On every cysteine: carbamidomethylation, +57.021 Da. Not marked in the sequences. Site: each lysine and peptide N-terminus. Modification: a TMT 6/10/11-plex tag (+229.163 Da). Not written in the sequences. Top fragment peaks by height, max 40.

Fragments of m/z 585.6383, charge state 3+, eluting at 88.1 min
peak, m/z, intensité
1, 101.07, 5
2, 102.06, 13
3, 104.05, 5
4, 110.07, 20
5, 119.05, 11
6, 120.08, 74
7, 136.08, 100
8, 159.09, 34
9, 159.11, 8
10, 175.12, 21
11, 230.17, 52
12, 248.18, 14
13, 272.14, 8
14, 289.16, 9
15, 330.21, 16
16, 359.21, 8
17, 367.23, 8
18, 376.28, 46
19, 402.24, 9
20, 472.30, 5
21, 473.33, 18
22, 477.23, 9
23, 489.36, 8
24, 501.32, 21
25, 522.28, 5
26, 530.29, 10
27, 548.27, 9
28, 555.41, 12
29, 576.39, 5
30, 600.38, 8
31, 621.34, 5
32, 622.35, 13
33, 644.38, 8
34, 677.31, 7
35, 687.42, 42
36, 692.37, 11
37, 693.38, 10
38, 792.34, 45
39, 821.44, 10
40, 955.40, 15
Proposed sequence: SCAEDYLSVVLNR (99%)
Monoisotopic mass: 1753.8872 Da; Matched intensity: 50%; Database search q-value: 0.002; Observed mass: 1753.893 Da
Peak identities:
m/z 102.06: E immonium
m/z 136.08: Y immonium
m/z 175.12: y1
m/z 230.17: whole tag
m/z 272.14: y2-NH3
m/z 289.16: y2
m/z 402.24: y3
m/z 477.23: b2
m/z 501.32: y4
m/z 548.27: b3
m/z 600.38: y5
m/z 677.31: b4
m/z 687.42: y6
m/z 792.34: b5
m/z 955.40: b6

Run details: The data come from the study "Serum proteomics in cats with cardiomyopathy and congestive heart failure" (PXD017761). Sample from Felis catus. Serum proteins reduced (DTT), alkylated (IAA), acetone-precipitated, trypsin-digested, TMT sixplex labelled with pooled internal standard (126); nanoLC C18 120 min gradient on Q Exactive Plus, positive DDA Top8, HCD. The sample: material: serum. The protease used was trypsin.